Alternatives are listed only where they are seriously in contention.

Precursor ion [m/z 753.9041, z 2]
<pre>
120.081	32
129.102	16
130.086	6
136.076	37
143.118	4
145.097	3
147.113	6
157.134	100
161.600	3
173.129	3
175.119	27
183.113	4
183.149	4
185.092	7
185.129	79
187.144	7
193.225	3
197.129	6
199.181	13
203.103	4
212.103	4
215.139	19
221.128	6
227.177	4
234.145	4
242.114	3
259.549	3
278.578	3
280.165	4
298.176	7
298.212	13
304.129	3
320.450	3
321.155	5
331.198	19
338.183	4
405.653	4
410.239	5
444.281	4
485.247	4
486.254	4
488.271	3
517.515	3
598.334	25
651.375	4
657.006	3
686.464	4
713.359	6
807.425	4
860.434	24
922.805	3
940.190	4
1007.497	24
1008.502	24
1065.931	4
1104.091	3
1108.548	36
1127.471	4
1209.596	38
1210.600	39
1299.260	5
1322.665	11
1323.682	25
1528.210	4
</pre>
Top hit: AIITTFFDLFYR
Estimated confidence: very high
Modifications: none; Molecular formula: C75H107N15O18; Precursor mass error: +1.2 ppm; Explained intensity: 74%; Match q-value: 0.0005; Organism: Acetivibrio thermocellus; Neutral mass: 1505.794 Da
Peak labels:
- 175.119: y1 +R
- 338.183: y2 +Y
- 485.247: y3 +F
- 598.334: y4 +L
- 713.359: y5 +D
- 860.434: y6 +F
- 1007.497: y7 +F
- 1108.548: y8 +T
- 1209.596: y9 +T
- 1322.665: y10 +I
- 185.129: b2 +AI
- 298.212: b3 +I
- 321.155: y2-NH3
- 157.134: a2
- 185.092: internal TT-H2O
- 187.144: internal IT-CO
- 197.129: internal IT-H2O
- 199.181: internal II-CO
- 203.103: internal TT
- 215.139: internal IT
- 227.177: internal II
- 120.081: immonium F
- 136.076: immonium Y
- 1008.502: y7 iso1
- 1210.600: y9 iso1

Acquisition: Experimental condition: organism: SEM1b microbial consortium (Ruminiclostridium thermocellum, Coprothermobacter proteolyticus, Methanothermobacter thermautotrophicus and others); material: cells from culture; medium: spruce cellulose medium; time: 13 h. Proteolysis was carried out with trypsin. Tandem mass spectra were obtained on Q Exactive by means of HCD fragmentation.